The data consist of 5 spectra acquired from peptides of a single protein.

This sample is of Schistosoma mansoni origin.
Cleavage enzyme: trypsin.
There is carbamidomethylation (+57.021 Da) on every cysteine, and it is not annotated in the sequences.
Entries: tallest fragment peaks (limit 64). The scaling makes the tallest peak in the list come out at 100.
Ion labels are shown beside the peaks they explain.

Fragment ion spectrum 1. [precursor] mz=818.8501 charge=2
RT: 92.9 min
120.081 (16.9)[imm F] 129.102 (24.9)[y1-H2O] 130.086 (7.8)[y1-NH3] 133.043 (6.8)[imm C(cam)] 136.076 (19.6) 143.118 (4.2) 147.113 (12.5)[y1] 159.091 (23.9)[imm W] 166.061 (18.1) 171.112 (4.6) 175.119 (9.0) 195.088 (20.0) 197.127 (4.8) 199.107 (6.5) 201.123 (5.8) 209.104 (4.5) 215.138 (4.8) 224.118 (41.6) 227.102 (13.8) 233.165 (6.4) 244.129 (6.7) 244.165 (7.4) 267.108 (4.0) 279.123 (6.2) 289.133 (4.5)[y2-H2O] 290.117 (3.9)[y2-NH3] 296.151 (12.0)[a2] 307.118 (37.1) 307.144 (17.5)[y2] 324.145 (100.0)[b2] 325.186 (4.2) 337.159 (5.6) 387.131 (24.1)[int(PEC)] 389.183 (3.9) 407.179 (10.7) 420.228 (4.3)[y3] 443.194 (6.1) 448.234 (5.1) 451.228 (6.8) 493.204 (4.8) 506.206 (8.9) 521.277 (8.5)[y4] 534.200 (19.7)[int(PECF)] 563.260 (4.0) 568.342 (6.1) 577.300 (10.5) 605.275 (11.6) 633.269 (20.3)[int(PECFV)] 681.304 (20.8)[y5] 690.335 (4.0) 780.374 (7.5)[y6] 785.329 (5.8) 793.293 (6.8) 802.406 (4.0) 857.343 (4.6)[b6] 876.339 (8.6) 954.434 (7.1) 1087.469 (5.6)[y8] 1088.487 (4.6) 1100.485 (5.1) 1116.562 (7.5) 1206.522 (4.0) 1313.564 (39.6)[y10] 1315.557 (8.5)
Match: WHPECFVCTICK
Match probability: 90%

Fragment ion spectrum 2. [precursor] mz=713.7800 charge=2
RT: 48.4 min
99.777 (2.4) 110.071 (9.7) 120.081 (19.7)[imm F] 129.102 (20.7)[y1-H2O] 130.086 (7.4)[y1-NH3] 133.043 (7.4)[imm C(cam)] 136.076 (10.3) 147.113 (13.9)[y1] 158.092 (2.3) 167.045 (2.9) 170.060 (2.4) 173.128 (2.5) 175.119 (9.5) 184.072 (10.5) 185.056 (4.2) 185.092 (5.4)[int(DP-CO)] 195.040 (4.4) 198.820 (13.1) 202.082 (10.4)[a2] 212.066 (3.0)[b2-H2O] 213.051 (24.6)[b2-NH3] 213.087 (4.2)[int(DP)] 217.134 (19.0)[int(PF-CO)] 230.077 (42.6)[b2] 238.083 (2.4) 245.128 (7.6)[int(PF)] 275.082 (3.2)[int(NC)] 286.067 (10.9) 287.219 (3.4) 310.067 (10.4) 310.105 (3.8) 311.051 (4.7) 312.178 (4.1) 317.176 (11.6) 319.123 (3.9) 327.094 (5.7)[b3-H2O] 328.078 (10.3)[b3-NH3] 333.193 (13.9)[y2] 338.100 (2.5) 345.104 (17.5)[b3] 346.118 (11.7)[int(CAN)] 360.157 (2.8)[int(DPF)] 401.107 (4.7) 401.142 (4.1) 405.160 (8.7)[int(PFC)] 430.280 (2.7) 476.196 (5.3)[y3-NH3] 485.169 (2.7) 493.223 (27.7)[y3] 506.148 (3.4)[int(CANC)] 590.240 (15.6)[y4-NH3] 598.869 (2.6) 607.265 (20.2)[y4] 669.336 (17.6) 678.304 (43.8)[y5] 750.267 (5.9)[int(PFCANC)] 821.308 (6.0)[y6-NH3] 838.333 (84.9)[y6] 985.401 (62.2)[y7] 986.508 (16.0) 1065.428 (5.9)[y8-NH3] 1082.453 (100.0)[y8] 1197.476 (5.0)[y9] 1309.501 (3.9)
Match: NDDPFCANCWK
Match probability: 99%

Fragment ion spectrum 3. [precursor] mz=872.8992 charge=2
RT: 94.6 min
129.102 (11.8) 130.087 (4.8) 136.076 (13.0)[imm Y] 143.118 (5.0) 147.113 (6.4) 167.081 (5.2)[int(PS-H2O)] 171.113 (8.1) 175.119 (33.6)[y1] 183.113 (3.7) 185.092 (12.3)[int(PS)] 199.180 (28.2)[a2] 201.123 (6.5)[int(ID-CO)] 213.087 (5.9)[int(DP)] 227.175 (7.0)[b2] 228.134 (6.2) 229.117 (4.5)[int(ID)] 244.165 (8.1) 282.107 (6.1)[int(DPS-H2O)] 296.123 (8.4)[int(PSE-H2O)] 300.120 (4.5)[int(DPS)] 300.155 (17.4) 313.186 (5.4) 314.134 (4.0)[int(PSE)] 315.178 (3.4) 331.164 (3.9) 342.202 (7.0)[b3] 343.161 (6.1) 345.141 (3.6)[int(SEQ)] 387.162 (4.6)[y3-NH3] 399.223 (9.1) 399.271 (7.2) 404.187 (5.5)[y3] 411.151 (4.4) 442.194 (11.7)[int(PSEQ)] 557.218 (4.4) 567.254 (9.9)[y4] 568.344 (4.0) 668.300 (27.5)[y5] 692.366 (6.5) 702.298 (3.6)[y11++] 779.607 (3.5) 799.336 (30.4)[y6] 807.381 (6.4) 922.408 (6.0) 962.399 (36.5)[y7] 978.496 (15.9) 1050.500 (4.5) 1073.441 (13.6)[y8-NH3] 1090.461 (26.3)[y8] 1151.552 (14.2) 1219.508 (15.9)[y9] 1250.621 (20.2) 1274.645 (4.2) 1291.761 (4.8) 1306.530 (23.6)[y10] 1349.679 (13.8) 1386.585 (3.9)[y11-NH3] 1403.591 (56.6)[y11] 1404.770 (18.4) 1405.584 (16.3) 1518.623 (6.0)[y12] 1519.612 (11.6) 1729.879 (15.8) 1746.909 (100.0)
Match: IIDPSEQYMTYNDR
Match probability: 99%

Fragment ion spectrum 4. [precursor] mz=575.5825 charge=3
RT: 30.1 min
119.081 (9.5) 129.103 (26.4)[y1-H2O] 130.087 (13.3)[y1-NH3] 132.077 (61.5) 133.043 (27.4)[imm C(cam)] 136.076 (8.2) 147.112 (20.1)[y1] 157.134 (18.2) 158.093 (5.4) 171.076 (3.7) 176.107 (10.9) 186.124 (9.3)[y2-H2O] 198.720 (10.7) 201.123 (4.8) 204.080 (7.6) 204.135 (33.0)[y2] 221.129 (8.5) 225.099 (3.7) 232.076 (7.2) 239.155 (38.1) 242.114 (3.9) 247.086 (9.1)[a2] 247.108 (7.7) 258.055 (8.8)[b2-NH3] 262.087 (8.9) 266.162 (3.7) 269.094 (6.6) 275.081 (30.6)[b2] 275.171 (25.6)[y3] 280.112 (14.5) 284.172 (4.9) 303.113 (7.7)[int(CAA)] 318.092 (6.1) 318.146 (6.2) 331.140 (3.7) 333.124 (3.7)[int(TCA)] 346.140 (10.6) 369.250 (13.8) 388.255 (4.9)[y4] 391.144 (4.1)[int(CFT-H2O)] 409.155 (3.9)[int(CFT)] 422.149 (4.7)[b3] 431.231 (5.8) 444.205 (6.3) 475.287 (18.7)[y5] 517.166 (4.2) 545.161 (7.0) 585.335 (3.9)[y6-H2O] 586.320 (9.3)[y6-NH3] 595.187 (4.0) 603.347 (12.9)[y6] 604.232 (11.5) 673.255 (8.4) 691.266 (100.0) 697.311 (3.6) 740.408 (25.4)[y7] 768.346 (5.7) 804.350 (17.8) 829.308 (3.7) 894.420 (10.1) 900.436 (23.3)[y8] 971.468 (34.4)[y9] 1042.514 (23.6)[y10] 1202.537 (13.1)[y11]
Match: NCFTCAACHQSLAGK
Match probability: 99%

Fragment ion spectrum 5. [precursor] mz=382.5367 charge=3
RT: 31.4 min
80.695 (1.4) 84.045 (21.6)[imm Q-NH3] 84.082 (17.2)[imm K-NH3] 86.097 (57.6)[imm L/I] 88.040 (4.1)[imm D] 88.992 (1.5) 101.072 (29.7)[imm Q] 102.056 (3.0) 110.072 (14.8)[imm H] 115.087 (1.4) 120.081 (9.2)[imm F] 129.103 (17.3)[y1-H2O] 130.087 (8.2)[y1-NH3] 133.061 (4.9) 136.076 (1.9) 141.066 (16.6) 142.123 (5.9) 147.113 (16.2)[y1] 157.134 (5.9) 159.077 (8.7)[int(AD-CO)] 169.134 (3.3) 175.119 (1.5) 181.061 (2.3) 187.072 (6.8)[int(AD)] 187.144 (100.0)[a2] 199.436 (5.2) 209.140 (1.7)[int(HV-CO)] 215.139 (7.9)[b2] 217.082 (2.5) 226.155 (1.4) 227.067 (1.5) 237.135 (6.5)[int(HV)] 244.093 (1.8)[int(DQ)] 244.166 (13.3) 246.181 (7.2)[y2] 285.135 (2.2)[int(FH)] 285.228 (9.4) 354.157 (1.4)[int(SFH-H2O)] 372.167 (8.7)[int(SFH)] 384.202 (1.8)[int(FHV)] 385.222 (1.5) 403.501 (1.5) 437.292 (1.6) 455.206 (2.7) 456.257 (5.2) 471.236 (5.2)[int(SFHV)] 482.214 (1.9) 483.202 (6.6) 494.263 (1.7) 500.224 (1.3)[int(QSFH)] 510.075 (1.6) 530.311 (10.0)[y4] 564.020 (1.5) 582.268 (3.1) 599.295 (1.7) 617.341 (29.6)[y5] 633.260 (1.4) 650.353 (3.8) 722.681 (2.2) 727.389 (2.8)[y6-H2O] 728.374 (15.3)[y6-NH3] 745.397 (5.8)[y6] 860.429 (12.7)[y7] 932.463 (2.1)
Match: TLADQSFHVK
Match probability: 99%

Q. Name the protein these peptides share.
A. Putative four and A half lim domains (A0A3Q0KCF3).

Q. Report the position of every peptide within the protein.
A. WHPECFVCTICK (26-37), TLADQSFHVK (39-48), NDDPFCANCWK (49-59), IIDPSEQYMTYNDR (72-85), NCFTCAACHQSLAGK (90-104).

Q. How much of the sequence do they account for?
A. Residue count: 62 covered of 119 total (52%).